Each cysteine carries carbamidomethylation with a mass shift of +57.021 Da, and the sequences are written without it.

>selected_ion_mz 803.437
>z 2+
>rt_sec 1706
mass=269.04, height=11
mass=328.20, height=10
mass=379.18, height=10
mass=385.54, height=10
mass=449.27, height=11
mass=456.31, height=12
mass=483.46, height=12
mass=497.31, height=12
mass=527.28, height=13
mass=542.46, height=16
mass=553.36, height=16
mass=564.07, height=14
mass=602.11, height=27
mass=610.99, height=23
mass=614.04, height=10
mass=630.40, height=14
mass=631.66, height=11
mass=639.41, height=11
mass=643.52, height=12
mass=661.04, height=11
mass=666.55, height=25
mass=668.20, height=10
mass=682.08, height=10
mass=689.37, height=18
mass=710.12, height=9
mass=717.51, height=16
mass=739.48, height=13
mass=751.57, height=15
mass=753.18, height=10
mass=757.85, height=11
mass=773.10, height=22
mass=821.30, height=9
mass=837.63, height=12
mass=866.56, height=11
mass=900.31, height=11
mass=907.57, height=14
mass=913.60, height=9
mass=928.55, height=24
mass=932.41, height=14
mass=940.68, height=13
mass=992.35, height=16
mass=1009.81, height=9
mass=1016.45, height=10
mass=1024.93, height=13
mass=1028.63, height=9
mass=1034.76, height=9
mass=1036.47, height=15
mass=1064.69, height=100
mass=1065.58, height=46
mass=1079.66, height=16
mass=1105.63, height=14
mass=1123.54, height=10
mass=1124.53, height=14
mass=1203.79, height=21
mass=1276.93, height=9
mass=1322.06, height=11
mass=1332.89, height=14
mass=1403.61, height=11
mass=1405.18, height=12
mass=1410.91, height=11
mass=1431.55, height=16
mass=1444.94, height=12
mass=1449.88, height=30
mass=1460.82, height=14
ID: KQERPTSLLSYQR 99%
Chemical formula: C69H116N22O22
Calculated monoisotopic mass: 1604.8635 Da
Explained intensity: 30%
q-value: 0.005
Protein match: Calicin (CCIN, F1ST87)
Position in protein: 261-273
Organism: Sus scrofa
Neutral mass: 1604.859 Da
Labelled peaks: 1064.69 y9; 1065.58 y9 isotope; 666.55 y5; 610.99 y10^2; 553.36 y4; 542.46 b4; 1460.82 y12-NH3; 940.68 b8; 739.48 y12^2; 449.27 y3-NH3; 866.56 y7; 639.41 b5

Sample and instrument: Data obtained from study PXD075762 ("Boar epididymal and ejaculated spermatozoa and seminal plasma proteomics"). The sample was obtained from Sus scrofa domesticus. The peptides come from proteins digested with trypsin. The measurements used LTQ Orbitrap Velos as the mass spectrometer and CID for fragmentation. The fragment scans are low resolution (about ±0.5 m/z).